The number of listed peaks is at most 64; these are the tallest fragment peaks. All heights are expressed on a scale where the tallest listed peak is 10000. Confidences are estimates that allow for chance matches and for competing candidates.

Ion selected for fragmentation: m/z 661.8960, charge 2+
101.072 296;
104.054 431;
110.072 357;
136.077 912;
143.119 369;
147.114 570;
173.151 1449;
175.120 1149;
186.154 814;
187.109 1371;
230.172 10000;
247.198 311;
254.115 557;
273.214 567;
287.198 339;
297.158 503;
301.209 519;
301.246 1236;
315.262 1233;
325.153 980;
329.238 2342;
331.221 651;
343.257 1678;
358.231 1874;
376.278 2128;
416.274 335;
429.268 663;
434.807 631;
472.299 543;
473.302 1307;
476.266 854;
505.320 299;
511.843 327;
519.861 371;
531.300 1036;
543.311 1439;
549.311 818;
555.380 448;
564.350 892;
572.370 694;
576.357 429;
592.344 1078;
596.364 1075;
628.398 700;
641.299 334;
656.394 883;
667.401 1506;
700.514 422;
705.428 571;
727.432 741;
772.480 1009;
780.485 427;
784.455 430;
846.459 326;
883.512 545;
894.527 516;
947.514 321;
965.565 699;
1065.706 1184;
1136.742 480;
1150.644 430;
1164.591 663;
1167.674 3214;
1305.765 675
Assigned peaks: y1 = 376.278, y3 = 596.364, y4 = 667.401, y5 = 780.485, y6 = 894.527, y7 = 965.565, b1 = 358.231, b2 = 429.268, b3 = 543.311, b4 = 656.394, b5 = 727.432, b6 = 784.455, b7 = 947.514, a4 = 628.398, imm. Q = 101.072, imm. Y = 136.077, whole tag = 230.172
Rank 1: [TMT6plex]-QANIAGYK[TMT6plex] [confident, 99%]
Mods: a TMT 6/10/11-plex tag on the N-terminus and a TMT 6/10/11-plex tag on K8; Formula: C54[13C]8H101N13[15N]2O16; Theoretical neutral mass: 1321.7760 Da; Mass error: +1.1 ppm; Matched intensity: 40%; Specificity: one end was not made by the enzyme

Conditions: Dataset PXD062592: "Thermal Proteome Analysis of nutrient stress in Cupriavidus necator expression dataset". The material is from Cupriavidus necator H16. Digestion: trypsin. The experiment used Q Exactive as its mass spectrometer. The software merged each recognised isotope cluster into one peak at charge 1.